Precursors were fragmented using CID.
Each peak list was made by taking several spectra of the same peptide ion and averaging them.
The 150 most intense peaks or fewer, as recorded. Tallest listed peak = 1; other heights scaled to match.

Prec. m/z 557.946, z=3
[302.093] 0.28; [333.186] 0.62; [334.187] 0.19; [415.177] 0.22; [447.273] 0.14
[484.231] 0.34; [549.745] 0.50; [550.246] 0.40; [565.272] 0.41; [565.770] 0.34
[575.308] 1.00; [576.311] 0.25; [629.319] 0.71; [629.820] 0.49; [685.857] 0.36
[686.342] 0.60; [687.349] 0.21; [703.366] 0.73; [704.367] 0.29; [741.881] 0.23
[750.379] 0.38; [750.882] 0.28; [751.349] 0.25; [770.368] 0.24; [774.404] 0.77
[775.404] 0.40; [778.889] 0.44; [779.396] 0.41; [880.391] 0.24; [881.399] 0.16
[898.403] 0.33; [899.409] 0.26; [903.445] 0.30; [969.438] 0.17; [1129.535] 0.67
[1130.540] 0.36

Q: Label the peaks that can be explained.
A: b3 at 302.093 | y2 at 333.186 | y2 M+1 at 334.187 | b4 at 415.177 | int KPEE at 484.231 | y9++ at 565.272 | y9++ M+1 at 565.770 | y4 at 575.308 | y4 M+1 at 576.311 | y10++ at 629.319 | y10++ M+1 at 629.820 | y11++ at 685.857 | y5-NH3 at 686.342 | y5-NH3 M+1 at 687.349 | y5 at 703.366 | y5 M+1 at 704.367 | y12++ at 750.379 | y12++ M+1 at 750.882 | b7-H2O at 751.349 | y6 at 774.404 | y6 M+1 at 775.404 | y13++ at 778.889 | y13++ M+1 at 779.396 | b8-H2O at 880.391 | b8-H2O M+1 at 881.399 | b8 at 898.403 | b8 M+1 at 899.409 | y7 at 903.445 | b9 at 969.438 | y9 at 1129.535 | y9 M+1 at 1130.540

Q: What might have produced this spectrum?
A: N(+0.98)GEIKPEEAQEIWK - almost certain, 99%

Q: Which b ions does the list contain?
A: b3, b4, b8 and b9.